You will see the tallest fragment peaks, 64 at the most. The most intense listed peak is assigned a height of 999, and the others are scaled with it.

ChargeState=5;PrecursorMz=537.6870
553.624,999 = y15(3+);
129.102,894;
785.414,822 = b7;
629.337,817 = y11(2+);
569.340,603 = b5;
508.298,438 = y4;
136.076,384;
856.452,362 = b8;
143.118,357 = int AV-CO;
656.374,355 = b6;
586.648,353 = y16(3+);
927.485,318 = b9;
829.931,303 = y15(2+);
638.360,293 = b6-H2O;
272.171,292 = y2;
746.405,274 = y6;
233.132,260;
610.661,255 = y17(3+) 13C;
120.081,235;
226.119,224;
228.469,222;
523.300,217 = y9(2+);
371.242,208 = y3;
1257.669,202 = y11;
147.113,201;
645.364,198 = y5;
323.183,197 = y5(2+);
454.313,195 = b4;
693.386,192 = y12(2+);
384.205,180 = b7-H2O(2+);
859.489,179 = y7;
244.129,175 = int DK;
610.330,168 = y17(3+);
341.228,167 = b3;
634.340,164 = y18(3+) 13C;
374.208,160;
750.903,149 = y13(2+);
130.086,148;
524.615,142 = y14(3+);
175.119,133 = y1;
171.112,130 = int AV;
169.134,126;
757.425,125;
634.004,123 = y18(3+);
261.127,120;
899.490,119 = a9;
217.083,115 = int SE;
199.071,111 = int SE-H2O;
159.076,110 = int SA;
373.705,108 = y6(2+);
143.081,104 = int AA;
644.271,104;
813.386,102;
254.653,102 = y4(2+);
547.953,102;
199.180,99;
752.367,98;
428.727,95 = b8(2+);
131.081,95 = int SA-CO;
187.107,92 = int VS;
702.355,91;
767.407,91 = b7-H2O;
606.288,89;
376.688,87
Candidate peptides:
1) RLALDSEAAVSADKPDSVLTHHVPR - 99%
Modified residues: none | Elemental formula: C115H190N36O38 | Matched intensity: 74% | Measured neutral mass: 2683.399 Da | Order not shown by the fragments: R1-A3, P15-D16, S17-V18

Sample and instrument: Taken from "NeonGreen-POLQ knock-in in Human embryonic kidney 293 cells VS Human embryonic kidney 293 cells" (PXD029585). The sample originates from Homo sapiens. Experimental condition: strain: HEK-293T; material: nuclear extract; extract: mNeonGreen-Trap immunoprecipitation. The proteins were cleaved with trypsin. Spectra were acquired by HCD fragmentation; the instrument was Orbitrap Exploris 480.